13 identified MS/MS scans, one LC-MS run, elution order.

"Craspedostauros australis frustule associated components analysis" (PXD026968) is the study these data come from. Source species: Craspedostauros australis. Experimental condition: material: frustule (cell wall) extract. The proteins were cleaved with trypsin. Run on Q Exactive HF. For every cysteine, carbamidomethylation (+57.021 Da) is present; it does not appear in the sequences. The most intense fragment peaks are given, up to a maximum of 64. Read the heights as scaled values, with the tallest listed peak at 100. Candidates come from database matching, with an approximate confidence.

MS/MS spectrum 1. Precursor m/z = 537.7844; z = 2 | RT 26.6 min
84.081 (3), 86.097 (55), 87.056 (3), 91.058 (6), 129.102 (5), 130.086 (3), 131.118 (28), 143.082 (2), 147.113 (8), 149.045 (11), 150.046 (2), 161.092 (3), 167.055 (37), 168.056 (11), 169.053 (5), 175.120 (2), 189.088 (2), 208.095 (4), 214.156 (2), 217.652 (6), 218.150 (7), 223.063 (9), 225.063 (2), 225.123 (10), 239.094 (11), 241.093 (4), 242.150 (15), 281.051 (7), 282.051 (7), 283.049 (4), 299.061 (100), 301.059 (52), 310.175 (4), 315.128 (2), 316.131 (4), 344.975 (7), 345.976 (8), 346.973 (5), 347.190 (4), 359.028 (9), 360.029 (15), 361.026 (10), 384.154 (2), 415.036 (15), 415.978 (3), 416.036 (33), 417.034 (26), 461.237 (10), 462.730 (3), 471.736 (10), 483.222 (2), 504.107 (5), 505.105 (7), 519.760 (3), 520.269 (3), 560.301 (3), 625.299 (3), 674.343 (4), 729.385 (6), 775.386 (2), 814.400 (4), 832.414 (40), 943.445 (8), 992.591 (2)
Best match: LQGTNVNEAK selected as M+1
Probability: 99%
Explained peaks: 86.10 imm. L/I | 832.41 y8 | 242.15 b2 | 225.12 b2-17 | 461.24 y4 | 471.74 y9-18^2+ | 147.11 y1 | 943.45 y9-17 | 218.15 y2 | 129.10 y1-18 | 674.34 y6 | 814.40 y8-18 | 347.19 y3 | 560.30 y5 | 130.09 y1-17 | 84.08 imm. K-17 | 87.06 imm. N | 315.13 internal NEA | 214.16 a2 | 775.39 y7

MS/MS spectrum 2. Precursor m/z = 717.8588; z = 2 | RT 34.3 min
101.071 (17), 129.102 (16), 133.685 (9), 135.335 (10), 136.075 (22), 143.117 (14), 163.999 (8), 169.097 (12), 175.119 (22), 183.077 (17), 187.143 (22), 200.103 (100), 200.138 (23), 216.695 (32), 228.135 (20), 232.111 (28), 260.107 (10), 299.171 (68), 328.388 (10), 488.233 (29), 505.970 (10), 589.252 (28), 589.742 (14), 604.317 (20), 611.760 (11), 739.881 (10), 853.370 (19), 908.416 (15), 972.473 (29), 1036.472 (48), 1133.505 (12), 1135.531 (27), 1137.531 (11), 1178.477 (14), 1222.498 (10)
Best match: AQVVGAETVM[Oxidation]EQR selected as M+1
Probability: 90%
Explained peaks: 200.10 b2 | 299.17 b3 | 1036.47 y9 | 972.47 y9-64 | 1135.53 y10 | 175.12 y1 | 228.14 internal VGA | 183.08 b2-17 | 101.07 imm. Q | 908.42 y7

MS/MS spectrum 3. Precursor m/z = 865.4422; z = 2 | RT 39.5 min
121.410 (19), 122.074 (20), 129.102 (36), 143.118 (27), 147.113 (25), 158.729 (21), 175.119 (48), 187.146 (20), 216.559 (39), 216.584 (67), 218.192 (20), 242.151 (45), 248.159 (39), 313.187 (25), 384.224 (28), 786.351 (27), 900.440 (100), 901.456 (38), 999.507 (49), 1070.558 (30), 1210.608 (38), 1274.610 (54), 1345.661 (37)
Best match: AALQAGM[Oxidation]AVGNEQSPIR selected as M+1
Probability: 90%
Explained peaks: 900.44 y8 | 1274.61 y12 | 999.51 y9 | 175.12 y1 | 242.15 internal LQ | 1210.61 y12-64 | 1345.66 y13 | 1070.56 y10 | 384.22 b4 | 313.19 internal ALQ

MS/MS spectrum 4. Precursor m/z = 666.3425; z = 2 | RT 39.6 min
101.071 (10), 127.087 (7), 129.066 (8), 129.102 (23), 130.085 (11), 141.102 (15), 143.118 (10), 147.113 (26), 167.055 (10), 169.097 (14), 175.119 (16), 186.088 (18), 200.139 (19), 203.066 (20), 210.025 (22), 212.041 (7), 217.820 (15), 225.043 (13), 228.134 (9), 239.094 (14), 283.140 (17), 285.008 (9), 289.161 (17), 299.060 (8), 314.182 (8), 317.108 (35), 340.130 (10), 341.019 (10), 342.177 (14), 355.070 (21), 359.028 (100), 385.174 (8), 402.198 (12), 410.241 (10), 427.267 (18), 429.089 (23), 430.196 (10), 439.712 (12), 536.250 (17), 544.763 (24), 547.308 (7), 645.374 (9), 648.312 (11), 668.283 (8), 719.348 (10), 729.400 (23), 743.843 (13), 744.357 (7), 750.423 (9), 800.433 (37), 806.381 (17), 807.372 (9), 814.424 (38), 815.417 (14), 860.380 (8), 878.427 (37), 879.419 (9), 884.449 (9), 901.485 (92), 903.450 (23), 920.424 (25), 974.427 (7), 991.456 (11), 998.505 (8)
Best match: SDNITANNVLNR selected as M+1
Probability: 99%
Explained peaks: 901.49 y8 | 800.43 y7 | 317.11 b3 | 729.40 y6 | 203.07 b2 | 289.16 y2 | 175.12 y1 | 402.20 a4 | 430.20 b4 | 884.45 y8-17

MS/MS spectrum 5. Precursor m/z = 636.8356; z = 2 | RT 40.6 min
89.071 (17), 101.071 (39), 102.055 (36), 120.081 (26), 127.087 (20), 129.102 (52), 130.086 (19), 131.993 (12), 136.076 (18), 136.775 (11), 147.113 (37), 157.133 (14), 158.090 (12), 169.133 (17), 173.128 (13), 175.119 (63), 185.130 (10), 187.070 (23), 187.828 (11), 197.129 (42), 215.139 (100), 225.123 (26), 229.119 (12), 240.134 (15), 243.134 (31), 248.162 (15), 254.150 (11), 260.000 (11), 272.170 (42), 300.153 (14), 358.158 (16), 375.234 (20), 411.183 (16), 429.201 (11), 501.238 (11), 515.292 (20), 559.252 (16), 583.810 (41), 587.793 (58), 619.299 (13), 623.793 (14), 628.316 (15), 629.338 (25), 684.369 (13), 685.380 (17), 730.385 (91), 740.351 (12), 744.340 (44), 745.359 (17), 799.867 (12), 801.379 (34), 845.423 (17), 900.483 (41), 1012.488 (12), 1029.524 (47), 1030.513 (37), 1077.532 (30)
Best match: EIEGLTNGSVPR selected as M+1
Probability: 99%
Explained peaks: 215.14 a2 | 730.39 y7 | 175.12 y1 | 1029.52 y10 | 272.17 y2 | 900.48 y9 | 102.06 a1 | 243.13 b2 | 225.12 b2-18 | 629.34 y6 | 515.29 y5 | 411.18 b4-18 | 300.15 internal IEG | 740.35 b7-17 | 158.09 y1-17 | 429.20 b4

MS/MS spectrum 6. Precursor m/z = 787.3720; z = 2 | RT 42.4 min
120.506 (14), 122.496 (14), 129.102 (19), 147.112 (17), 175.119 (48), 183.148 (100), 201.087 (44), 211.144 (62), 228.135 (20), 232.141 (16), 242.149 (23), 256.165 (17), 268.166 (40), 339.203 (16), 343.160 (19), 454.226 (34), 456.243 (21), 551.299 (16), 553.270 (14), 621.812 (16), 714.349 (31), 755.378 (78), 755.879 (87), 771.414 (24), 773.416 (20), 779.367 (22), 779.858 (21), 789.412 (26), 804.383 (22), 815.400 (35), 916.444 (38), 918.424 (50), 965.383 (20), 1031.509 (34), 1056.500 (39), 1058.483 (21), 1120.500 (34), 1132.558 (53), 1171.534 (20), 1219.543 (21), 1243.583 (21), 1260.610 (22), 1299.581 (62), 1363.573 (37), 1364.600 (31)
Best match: PLGADGM[Oxidation]TTYTQFR
Probability: 99%
Explained peaks: 183.15 a2 | 211.14 b2 | 1299.58 y12-64 | 175.12 y1 | 268.17 b3 | 1056.50 y9-64 | 916.44 y7 | 1363.57 y12 | 815.40 y6 | 1120.50 y9 | 454.23 b5 | 714.35 y5 | 242.15 internal LGA | 1171.53 y10-64 | 339.20 b4 | 551.30 y4

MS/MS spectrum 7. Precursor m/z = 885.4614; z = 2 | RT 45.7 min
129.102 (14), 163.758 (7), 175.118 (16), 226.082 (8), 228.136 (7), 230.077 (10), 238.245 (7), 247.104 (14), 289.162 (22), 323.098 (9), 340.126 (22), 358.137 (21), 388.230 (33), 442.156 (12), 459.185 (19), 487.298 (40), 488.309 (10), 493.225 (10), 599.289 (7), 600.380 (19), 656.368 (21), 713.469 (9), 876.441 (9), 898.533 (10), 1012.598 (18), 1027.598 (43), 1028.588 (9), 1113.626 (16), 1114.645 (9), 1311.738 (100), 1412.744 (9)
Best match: TREDATWATHIVVNR selected as M+1
Probability: 90%
Explained peaks: 487.30 y4 | 388.23 y3 | 289.16 y2 | 600.38 y5 | 175.12 y1 | 876.44 prec-17^2+

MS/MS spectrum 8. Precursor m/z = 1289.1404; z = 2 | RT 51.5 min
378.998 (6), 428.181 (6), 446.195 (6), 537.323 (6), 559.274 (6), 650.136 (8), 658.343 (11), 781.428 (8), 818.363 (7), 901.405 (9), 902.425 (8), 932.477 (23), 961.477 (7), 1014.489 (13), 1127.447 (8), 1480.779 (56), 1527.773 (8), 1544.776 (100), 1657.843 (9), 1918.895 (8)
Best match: VGDSSVICTIPGGQTATPTVM[Oxidation]IAER selected as M+1
Probability: 90%
Explained peaks: 1544.78 y15 | 1480.78 y15-64 | 932.48 y8 | 1014.49 b10-18 | 658.34 b7 | 1657.84 y16 | 901.41 b9-18 | 1527.77 y15-17 | 818.36 b8 | 446.20 b5 | 428.18 b5-18

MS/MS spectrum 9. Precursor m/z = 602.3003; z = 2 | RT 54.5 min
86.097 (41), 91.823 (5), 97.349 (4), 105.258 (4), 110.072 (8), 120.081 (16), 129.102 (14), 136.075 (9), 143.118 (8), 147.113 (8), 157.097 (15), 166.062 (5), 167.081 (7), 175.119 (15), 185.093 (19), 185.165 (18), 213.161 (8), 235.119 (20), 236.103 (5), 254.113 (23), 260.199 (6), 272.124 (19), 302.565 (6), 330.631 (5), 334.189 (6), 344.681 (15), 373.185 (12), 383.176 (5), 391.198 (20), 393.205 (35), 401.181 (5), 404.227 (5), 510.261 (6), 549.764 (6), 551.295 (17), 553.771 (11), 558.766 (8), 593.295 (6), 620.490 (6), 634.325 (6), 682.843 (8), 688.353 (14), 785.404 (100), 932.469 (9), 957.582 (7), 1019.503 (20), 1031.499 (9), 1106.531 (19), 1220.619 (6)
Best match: PSSFPHFQTR
Probability: 99%
Explained peaks: 785.40 y6 | 393.21 y6^2+ | 254.11 b3-18 | 1019.50 y8 | 235.12 internal PH | 185.09 b2 | 272.12 b3 | 1106.53 y9 | 551.30 y4 | 120.08 imm. F | 157.10 a2 | 344.68 y5^2+ | 175.12 y1 | 688.35 y5 | 553.77 y9^2+ | 932.47 y7 | 110.07 imm. H | 167.08 b2-18 | 593.30 prec-18^2+ | 510.26 y8^2+ | 401.18 b4-18 | 404.23 y3

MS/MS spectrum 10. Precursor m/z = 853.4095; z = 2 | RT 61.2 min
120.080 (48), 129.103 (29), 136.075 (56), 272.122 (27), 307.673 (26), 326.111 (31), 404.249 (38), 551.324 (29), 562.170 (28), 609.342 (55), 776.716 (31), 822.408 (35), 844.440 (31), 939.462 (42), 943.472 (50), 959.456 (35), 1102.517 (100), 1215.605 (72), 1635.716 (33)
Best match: GNGNFIYCIDFGLSK selected as M+1
Probability: 90%
Explained peaks: 1102.52 y9 | 1215.61 y10 | 136.08 imm. Y | 120.08 imm. F | 939.46 y8 | 404.25 y4 | 326.11 b4-17 | 551.32 y5 | 129.10 y1-18

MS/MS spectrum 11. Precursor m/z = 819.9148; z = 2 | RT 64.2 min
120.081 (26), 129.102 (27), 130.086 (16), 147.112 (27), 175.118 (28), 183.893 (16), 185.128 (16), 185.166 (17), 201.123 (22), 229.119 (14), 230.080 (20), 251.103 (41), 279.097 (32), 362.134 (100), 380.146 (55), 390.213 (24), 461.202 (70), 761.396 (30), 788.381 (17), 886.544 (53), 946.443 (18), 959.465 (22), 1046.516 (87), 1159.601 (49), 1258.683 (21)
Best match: DYTVIGDLANSVGWK selected as M+1
Probability: 99%
Explained peaks: 362.13 b3-18 | 1046.52 y10 | 461.20 b4-18 | 380.15 b3 | 1159.60 y11 | 251.10 a2 | 279.10 b2 | 761.40 y7 | 129.10 y1-18 | 147.11 y1 | 390.21 y3 | 201.12 internal TV | 1258.68 y12 | 185.13 internal LA | 130.09 y1-17 | 229.12 internal DL

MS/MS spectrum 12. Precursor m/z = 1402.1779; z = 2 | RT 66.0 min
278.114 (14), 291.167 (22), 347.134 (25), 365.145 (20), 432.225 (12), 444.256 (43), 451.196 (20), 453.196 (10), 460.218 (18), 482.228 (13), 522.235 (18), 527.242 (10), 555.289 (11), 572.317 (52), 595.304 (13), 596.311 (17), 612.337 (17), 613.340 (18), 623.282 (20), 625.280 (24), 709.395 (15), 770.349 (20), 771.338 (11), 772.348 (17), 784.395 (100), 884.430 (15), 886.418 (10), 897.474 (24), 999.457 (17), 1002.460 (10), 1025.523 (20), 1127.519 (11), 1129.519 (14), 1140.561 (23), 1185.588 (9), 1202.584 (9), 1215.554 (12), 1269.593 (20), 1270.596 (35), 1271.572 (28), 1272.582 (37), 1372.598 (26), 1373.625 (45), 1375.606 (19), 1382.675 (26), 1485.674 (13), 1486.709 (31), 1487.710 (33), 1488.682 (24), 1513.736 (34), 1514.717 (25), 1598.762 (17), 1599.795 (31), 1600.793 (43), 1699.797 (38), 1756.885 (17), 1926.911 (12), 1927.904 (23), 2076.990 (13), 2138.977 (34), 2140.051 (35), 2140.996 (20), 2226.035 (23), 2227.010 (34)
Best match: YNSIVSPDNLWMLEDQLPDQPTAR selected as M+1
Probability: 99%
Explained peaks: 784.40 y7 | 572.32 y5 | 444.26 y4 | 1699.80 y14 | 1272.58 b11-17 | 1270.60 y11 13C | 2138.98 y18 | 1513.74 y13 | 1382.68 y12 | 347.13 b3-18 | 897.47 y8 | 2226.04 y19 | 1140.56 y10 | 1927.90 y16 13C | 365.15 b3 | 1269.59 y11 | 1025.52 y9 | 460.22 b4-18 | 278.11 b2 | 1926.91 y16 | 555.29 y5-17

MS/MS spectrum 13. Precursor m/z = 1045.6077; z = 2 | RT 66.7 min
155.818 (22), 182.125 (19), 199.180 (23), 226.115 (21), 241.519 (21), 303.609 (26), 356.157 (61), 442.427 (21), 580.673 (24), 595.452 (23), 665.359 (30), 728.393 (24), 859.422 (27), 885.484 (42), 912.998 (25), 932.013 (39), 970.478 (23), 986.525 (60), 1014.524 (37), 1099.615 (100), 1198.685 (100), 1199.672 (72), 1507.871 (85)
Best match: ILPSGNPLVVLTGSPLDLQR selected as M+1
Probability: 90%
Explained peaks: 1099.62 y10 | 1198.69 y11 | 1507.87 y14 | 356.16 internal PSGN | 986.53 y9 | 885.48 y8 | 932.01 y18^2+ | 199.18 a2